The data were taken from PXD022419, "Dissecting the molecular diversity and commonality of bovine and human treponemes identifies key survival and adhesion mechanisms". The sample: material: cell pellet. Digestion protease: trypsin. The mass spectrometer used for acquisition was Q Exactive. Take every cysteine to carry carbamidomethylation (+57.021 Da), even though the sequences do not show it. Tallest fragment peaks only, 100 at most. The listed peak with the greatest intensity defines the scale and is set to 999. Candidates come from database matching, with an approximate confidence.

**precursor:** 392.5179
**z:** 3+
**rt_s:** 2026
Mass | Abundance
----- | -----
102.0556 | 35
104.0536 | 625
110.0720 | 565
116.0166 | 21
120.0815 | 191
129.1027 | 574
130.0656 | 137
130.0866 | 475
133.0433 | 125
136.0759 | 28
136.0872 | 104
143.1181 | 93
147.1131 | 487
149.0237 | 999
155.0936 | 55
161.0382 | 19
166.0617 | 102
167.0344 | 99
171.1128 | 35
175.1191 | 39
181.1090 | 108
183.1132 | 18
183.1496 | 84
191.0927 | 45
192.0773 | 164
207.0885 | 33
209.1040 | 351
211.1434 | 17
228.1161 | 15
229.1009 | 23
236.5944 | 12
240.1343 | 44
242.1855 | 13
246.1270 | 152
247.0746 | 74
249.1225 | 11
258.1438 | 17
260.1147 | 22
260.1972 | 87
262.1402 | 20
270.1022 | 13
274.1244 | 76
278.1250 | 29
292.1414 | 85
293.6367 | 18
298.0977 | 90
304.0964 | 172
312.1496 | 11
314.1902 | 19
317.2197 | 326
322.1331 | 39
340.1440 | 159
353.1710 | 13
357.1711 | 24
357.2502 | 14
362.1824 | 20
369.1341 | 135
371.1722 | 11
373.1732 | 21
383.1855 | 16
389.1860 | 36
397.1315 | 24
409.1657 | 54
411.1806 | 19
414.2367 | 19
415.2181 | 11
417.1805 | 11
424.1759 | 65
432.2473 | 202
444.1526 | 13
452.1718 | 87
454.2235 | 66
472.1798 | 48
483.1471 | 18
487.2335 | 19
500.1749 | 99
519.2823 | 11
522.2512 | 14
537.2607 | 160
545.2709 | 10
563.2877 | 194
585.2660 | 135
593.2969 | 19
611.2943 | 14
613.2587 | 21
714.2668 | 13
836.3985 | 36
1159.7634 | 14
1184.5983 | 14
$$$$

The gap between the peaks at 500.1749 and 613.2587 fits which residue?
The match is leucine or isoleucine (L/I): gap 113.0838, residue mass 113.0841.

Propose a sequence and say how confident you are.
MAHCIMDGLK
Match confidence: 99%

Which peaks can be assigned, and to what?
y(1)+ 147.1131
y(2)+ 260.1972
y(3)+ 317.2197
y(4)+ 432.2473
y(5)+ 563.2877
y(7)+ 836.3985
y(8)++ 487.2335
b(3)+ 340.1440
b(4)+ 500.1749
b(5)+ 613.2587
y(1)-H2O+ 129.1027
y(1)-NH3+ 130.0866
y(2)-H2O+ 242.1855
y(4)-H2O+ 414.2367
y(4)-NH3+ 415.2181
y(5)-H2O+ 545.2709
b(3)-H2O+ 322.1331
a(3)+ 312.1496
a(4)+ 472.1798
a(5)+ 585.2660
int. MDG 304.0964
int. AHC 369.1341
int. HCI 411.1806
int. IMDG 417.1805
immonium M 104.0536
immonium H 110.0720
immonium C(cam) 133.0433

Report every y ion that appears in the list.
y1, y2, y3, y4, y5, y7 and y8.

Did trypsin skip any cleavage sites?
No missed sites.

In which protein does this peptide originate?
Flavodoxin (HMPREF9195_01031, A0AA87TF87, Treponema medium), residues 18 to 27.

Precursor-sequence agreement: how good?
m/z (calc) = 392.5172; error = +1.8 ppm.